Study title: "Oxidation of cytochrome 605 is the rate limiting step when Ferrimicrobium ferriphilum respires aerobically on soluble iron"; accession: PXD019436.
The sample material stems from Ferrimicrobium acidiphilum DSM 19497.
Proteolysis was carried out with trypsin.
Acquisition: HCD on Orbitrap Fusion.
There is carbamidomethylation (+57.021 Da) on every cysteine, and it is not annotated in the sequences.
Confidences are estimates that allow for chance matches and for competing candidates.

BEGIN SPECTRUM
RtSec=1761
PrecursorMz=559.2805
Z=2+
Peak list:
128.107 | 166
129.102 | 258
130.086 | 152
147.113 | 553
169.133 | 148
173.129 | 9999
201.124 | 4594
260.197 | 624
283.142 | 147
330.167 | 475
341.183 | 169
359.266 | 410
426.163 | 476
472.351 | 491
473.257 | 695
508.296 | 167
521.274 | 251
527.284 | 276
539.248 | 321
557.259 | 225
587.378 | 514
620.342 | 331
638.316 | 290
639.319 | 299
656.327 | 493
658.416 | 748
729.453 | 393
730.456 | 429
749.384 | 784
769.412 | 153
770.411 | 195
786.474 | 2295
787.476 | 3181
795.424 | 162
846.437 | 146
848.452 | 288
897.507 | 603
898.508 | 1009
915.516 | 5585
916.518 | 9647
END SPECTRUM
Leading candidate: DGPVEVSWTK
Est. probability: 90%
Modified residues: none; Precursor error: +1.2 ppm; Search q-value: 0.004; Taxon: Ferrimicrobium acidiphilum; Termini: one end was not made by the enzyme
Matched peaks:
ion	m/z
y1-H2O	129.102
y1-NH3	130.086
y1	147.113
y8++	473.257
y4	521.274
y5	620.342
y6	749.384
y7	848.452